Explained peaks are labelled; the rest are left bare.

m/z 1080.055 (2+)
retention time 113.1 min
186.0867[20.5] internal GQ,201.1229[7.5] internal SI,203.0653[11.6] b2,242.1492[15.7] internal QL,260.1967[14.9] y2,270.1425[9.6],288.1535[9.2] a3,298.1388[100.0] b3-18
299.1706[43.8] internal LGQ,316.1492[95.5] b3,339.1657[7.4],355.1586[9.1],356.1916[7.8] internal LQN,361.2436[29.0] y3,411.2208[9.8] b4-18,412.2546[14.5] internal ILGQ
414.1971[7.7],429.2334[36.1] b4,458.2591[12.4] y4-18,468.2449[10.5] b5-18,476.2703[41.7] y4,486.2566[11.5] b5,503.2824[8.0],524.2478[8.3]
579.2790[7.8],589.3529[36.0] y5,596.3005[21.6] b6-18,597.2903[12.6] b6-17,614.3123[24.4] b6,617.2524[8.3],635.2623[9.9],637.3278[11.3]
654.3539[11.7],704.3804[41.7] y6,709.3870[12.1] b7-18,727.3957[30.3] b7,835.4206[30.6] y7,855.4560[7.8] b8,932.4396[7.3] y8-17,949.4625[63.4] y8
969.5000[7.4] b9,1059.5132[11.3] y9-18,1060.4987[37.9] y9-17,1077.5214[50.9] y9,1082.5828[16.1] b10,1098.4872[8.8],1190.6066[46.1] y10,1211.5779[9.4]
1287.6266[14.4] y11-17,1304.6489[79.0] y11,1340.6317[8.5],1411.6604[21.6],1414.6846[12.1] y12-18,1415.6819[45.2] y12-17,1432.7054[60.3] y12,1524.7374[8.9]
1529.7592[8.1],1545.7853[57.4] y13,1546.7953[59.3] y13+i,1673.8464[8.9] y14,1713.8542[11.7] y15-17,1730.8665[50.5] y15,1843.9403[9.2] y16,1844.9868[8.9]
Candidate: DSILGQLQNLQNMDLDTIK [0.99]
Modifications: none
Calculated monoisotopic mass: 2158.0940 Da
Bond coverage: 16 of 18
Protein: Complexin-4 (Cplx4, Q80WM3)
Location: 121-139
Taxon: Mus musculus
Measured neutral mass: 2158.095 Da

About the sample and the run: The sample material stems from Mus musculus. The sample: material: retina; genotype: wild type; health: healthy; time: postnatal day 38; setting: dark rearing to postnatal day 28, then cyclic light rearing for 9 days; sex: male. The peptides result from digestion with trypsin. The instrument in this experiment was Q Exactive; ions were fragmented by HCD.